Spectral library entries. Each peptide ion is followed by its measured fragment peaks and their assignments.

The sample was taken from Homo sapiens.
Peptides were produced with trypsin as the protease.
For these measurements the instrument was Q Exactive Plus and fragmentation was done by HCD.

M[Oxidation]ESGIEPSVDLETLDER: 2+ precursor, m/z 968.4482
120.081 41
129.102 62
136.076 43
141.516 60
147.112 49
175.119 94 y1+
185.091 44 internal PS
228.162 41
249.089 109 a2+
258.144 56 internal SGI
259.074 132 b2-H2O+
277.086 310 b2+
304.161 360 y2+
346.106 50 b3-H2O+
357.140 49 b4-CH4SO+
364.117 132 b3+
369.174 60
387.189 46 internal ESGI
399.190 45
403.124 154 b4-H2O+
421.139 153 b4+
470.218 61
488.219 49
506.227 182 a5+
534.221 100 b5+
599.262 65 b6-CH4SO+
633.316 100 y5+
762.358 42 y6+
875.440 184 y7+
990.470 161 y8+
1176.567 90 y10+
1273.627 999 y11+
1275.618 125
1384.636 116 y12-H2O+
1402.676 229 y12+
1403.646 112
1404.670 42
1572.744 59
1573.727 51
1660.747 45
ID confidence: confident, 99%

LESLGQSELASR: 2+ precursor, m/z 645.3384
102.055 64 imm. E
129.102 127
136.076 68
147.113 63
173.128 243 internal SL-CO
175.119 303 y1+
197.128 56
201.123 137 internal SL
203.118 155
215.139 586 a2+
217.082 55 internal ES
231.113 70
243.133 517 b2+
262.152 70 y2+
267.115 336
290.145 67
295.110 233
312.155 295 b3-H2O+
316.164 56 y3-NH3+
330.165 280 b3+
333.187 113 y3+
344.197 112
408.194 243
446.270 153 y4+
533.231 197
575.314 124 y5+
648.249 94
662.346 390 y6+
719.294 230
790.406 159 y7+
830.401 78 y8-NH3+
847.426 999 y8+
849.418 61
882.358 401
936.425 124
960.510 210 y9+
995.442 254
1047.542 671 y10+
1049.529 70
1176.585 58 y11+
ID confidence: confident, 99%

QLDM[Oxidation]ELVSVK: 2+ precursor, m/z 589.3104
101.071 166 a1+
102.055 155 imm. E
110.072 173
120.081 218
129.066 112
129.102 675 y1-H2O+
130.086 546 y1-NH3+
136.075 162
147.113 999 y1+
175.119 423
196.144 198
197.128 614
199.071 108
214.155 419 a2+
215.139 238 internal EL-CO
225.123 191 b2-NH3+
243.133 122 internal EL
246.181 265 y2+
263.069 123 internal DM[Oxidation]
277.084 112 internal M[Oxidation]E
288.202 107
333.213 833 y3+
392.112 171 internal DM[Oxidation]E
432.283 338 y4+
436.735 148
487.184 199 b4-NH3+
505.197 120 internal LDM[Oxidation]E
545.365 237 y5+
548.305 279
548.801 331
580.307 321 prec-H2O++
615.241 125 b5-H2O+
616.229 297 b5-NH3+
674.409 263 y6+
728.329 222 b6-H2O+
827.394 146 b7-H2O+
872.467 337 y8-CH4SO+
896.416 143
914.431 135 b8-H2O+
936.466 212 y8+
ID confidence: confident, 99%

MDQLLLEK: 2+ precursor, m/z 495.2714
101.071 271 imm. Q
104.053 999 imm. M
129.102 417 y1-H2O+
130.086 266 y1-NH3+
136.076 115
147.113 555 y1+
174.058 162
175.119 259
183.113 115
199.180 119 internal LL-CO
201.069 245
201.123 296
219.079 201 a2+
227.175 194 internal LL
229.118 146
244.092 277 internal DQ
247.074 203 b2+
258.145 247 y2-H2O+
260.196 172
276.155 260 y2+
312.154 130
344.145 133
357.176 359 internal DQL
375.132 154 b3+
389.239 401 y3+
432.203 125
470.260 207 internal DQLL
502.323 329 y4+
534.303 174
545.286 140
546.289 157
615.408 268 y5+
647.387 149
659.372 149
726.440 227 y6-NH3+
743.466 184 y6+
745.415 148
762.412 312
858.491 475 y7+
877.439 260
ID confidence: confident, 99%

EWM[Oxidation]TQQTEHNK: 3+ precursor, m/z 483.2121
101.071 256 imm. Q
102.055 210 a1+
110.071 579 imm. H
119.081 160
120.081 258
129.066 148
129.102 999 y1-H2O+
130.065 723
130.086 308 y1-NH3+
132.081 330
136.076 197
147.113 426 y1+
157.061 187
175.119 354
187.086 208
212.103 154
225.099 193
230.113 195
253.095 155
261.155 334 y2+
270.123 971
272.171 223
280.108 230
288.134 141 a2+
296.650 147
298.118 448 b2-H2O+
316.096 378
381.210 251
398.215 284 y3+
434.202 261 y7-NH3++
445.152 147 b3-H2O+
450.909 165
466.714 130
527.255 159 y4+
592.296 483
628.303 351 y5+
725.284 225
738.348 129 y6-H2O+
739.339 265 y6-NH3+
756.362 216 y6+
ID confidence: confident, 99%

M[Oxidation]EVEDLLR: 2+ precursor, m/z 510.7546
102.055 167 imm. E
112.087 73 imm. R-NH3
120.081 93
129.102 227
130.086 83
136.076 169
147.113 108
158.092 94 y1-NH3+
167.082 94
175.119 590 y1+
185.056 92
185.091 265
195.077 105
201.122 141 internal EV-CO
213.087 133 b2-CH4SO+
215.139 78
229.118 83 internal EV
249.090 447 a2+
259.074 194 b2-H2O+
271.176 107 y2-NH3+
277.085 255 b2+
284.124 115
284.160 207
286.151 124
288.203 167 y2+
312.155 152 b3-CH4SO+
376.153 234 b3+
401.287 657 y3+
442.229 126
460.745 79
467.839 92
478.755 219 prec-CH4SO++
502.242 86 prec-NH3++
516.314 478 y4+
627.346 164 y5-H2O+
645.355 999 y5+
744.424 923 y6+
855.457 191 y7-H2O+
873.467 233 y7+
883.452 640
ID confidence: confident, 99%